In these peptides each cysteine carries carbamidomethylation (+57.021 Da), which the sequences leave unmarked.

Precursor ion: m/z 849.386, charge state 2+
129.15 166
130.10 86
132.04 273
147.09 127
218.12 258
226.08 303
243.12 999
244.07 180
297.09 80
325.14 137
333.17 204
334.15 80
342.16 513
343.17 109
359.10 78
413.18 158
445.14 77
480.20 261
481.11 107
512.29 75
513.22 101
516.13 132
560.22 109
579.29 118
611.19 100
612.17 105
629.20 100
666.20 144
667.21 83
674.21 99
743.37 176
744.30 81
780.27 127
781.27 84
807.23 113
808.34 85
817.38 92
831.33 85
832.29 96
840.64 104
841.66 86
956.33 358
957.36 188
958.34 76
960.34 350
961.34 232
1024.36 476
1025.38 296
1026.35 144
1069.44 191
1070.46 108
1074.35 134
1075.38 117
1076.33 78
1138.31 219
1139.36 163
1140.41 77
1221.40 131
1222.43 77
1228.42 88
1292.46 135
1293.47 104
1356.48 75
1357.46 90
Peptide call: NQVAM[Oxidation]NPM[Oxidation]NSVFDAK
ID confidence: very strong, 99%
Other candidates: nothing close
Modified residues: oxidation on M5 and oxidation on M8; Molecular formula: C70H112N20O25S2; Bond coverage: 12 of 14; Protein: Heat shock protein 70 (A0A913Y9W6); Residues: 57-71; Protein's organism: Exaiptasia diaphana; Precursor neutral mass: 1696.757 Da
Peak annotations:
129.15 166 y1-H2O
130.10 86 ?
132.04 273 ?
147.09 127 y1
218.12 258 y2
226.08 303 b2-NH3
243.12 999 b2
244.07 180 ?
297.09 80 ?
325.14 137 b3-NH3
333.17 204 y3
334.15 80 ?
342.16 513 b3
343.17 109 ?
359.10 78 ?
413.18 158 b4
445.14 77 ?
480.20 261 y4
481.11 107 y4 isotope
512.29 75 ?
513.22 101 ?
516.13 132 ?
560.22 109 b5
579.29 118 y5
611.19 100 ?
612.17 105 ?
629.20 100 ?
666.20 144 y6
667.21 83 ?
674.21 99 b6
743.37 176 ?
744.30 81 ?
780.27 127 y7
781.27 84 ?
807.23 113 ?
808.34 85 ?
817.38 92 ?
831.33 85 ?
832.29 96 ?
840.64 104 precursor-H2O 2+
841.66 86 ?
956.33 358 ?
957.36 188 ?
958.34 76 ?
960.34 350 ?
961.34 232 ?
1024.36 476 y9
1025.38 296 y9 isotope
1026.35 144 ?
1069.44 191 ?
1070.46 108 ?
1074.35 134 ?
1075.38 117 ?
1076.33 78 ?
1138.31 219 ?
1139.36 163 ?
1140.41 77 ?
1221.40 131 ?
1222.43 77 ?
1228.42 88 ?
1292.46 135 ?
1293.47 104 ?
1356.48 75 y12
1357.46 90 ?

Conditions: Material from Exaiptasia diaphana was analysed. Protease: trypsin. The instrument in this experiment was Orbitrap Fusion Lumos; ions were fragmented by HCD. Fragment masses are of low resolution, good to about 0.5 m/z.